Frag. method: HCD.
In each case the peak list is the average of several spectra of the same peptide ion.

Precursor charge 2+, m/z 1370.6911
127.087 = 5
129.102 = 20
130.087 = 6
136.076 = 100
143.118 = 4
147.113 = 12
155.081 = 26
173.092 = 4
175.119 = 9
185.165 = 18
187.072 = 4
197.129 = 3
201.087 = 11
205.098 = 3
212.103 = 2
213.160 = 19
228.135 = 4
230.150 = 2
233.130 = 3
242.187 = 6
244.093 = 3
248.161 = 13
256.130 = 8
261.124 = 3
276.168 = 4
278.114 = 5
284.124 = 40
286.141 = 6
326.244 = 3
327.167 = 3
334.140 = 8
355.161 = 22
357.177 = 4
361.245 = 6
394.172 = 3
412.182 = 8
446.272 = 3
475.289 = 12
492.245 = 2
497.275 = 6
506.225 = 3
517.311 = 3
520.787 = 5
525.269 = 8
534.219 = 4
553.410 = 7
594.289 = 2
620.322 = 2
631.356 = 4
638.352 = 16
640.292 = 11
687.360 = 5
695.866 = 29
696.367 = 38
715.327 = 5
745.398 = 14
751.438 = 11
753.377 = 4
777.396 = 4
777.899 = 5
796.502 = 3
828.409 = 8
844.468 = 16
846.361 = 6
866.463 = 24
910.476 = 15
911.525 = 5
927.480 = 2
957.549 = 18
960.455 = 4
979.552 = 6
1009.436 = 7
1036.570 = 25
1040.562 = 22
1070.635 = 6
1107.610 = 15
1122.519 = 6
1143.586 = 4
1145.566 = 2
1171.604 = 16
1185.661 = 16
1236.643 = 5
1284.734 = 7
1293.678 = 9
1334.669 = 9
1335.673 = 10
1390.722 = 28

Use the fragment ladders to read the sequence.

Converting the precursor at m/z 1370.6911 (2+) to neutral mass gives 2739.368 Da.

y ladder (C-terminus first), start = water + proton (19.018):
y1 147.113: +128.095 = K
y2 248.161: +101.048 = T
y3 361.245: +113.084 = L/I
y4 475.289: +114.044 = N
y5 638.352: +163.063 = Y
y6 751.438: +113.086 = L/I
y7 866.463: +115.025 = D
y8 979.552: +113.089 = L/I
y9 1036.570: +57.018 = G
y10 1107.610: +71.040 = A
y11 1236.643: +129.033 = E
y12 1293.678: +57.035 = G
y13 1390.722: +97.044 = P
How far from the last y ion to MH+? 1349.65 = an unresolved gap

b ions: N-terminus first, starting mass one proton (1.007):
b2 213.160: +212.153 = a gap that fits L/I + V (order open)
b3 326.244: +113.084 = L/I
b5 553.410: +227.166 = a gap that fits K + V (order open)
b7 796.502: +243.092 = a gap that fits D + Q, or E + N, or G + W (order open)
b8 911.525: +115.023 = D
b9 1040.562: +129.037 = E

Between the cleavages of b 1040.562 and y 1390.722, by the precursor mass: 310.10 = a gap that fits M(+15.99) + Y (order open)

That gives [gap 212.153]L[gap 227.166][gap 243.092]DE[gap 310.10]PGEAGLDLYNLTK; these steps do not settle the rest. L stands for leucine or isoleucine, which have the same mass.

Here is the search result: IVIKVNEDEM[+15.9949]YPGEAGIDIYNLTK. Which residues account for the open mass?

IV weighs 212.152, for the gap of 212.153.
KV weighs 227.163, for the gap of 227.166.
NE weighs 243.086, for the gap of 243.092.
M[+15.9949]Y weighs 310.099, for the gap of 310.10.
Whole peptide: calculated 2739.368 Da, measured 2739.368.

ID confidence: 0.99
Annotated peaks: {"147.11": "y1 +K", "248.16": "y2 +T", "361.25": "y3 +L", "475.29": "y4 +N", "638.35": "y5 +Y", "751.44": "y6 +I", "866.46": "y7 +D", "979.55": "y8 +I", "1036.57": "y9 +G", "1107.61": "y10 +A", "1236.64": "y11 +E", "1293.68": "y12 +G", "1390.72": "y13 +P", "695.87": "y13 2+", "777.40": "y14 2+ +Y", "213.16": "b2 +IV", "326.24": "b3 +I", "553.41": "b5 +KV", "796.50": "b7 +NE", "911.53": "b8 +D", "1040.56": "b9 +E", "129.10": "y1-H2O", "130.09": "y1-NH3", "230.15": "y2-H2O", "185.17": "a2", "127.09": "internal PG-CO", "155.08": "internal PG", "173.09": "internal EA-CO", "187.07": "internal GE", "201.09": "internal EA", "228.14": "internal NL", "233.13": "internal YP-CO", "242.19": "internal IK", "244.09": "internal NE", "261.12": "internal YP", "278.11": "internal YN", "284.12": "internal PGE", "286.14": "internal GID", "355.16": "internal PGEA", "357.18": "internal AGID", "412.18": "internal PGEAG", "492.25": "internal YNLT", "506.23": "internal DIYN", "525.27": "internal PGEAGI", "136.08": "imm(Y)", "696.37": "y13 2+ 13C", "777.90": "y14 2+ 13C"}